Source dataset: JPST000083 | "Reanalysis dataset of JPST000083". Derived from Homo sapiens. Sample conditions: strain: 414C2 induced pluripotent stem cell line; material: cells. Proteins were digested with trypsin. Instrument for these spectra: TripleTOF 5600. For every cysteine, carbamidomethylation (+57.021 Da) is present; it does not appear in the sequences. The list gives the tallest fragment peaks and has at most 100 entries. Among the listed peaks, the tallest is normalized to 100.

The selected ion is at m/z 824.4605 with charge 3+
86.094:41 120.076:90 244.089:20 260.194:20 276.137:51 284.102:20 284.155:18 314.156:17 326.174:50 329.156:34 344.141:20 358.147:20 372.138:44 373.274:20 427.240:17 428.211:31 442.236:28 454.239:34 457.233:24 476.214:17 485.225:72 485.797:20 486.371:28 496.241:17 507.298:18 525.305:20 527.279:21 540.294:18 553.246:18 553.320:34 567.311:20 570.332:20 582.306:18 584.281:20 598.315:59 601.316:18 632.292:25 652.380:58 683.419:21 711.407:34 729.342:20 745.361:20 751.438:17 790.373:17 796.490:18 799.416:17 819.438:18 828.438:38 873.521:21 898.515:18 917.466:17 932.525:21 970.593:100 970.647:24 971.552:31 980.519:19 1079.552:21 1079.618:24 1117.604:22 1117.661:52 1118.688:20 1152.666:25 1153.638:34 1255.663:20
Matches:
  FQPLDQVVVDNVFPNCILLLK (prob. 90%)
Mods: only the fixed ones; Elemental formula: C115H183N27O31S; Precursor error: +12.2 ppm; Bonds covered: 9 of 20; Source protein: Ribonuclease H2 subunit B (RNASEH2B, Q5TBB1); Residues: 110-130; Precursor neutral mass: 2470.360 Da
Annotated peaks:
86.094: immonium L/I
260.194: y2
276.137: b2
326.174: internal-PLD
372.138: internal-PNC
442.236: internal-DQVV
485.225: internal-PNCI
485.797: y8 2+
486.371: y4
584.281: b5-NH3
601.316: b5
828.438: b7
873.521: y7
970.593: y8
1117.661: y9
1153.638: y20-H2O 2+
1255.663: b11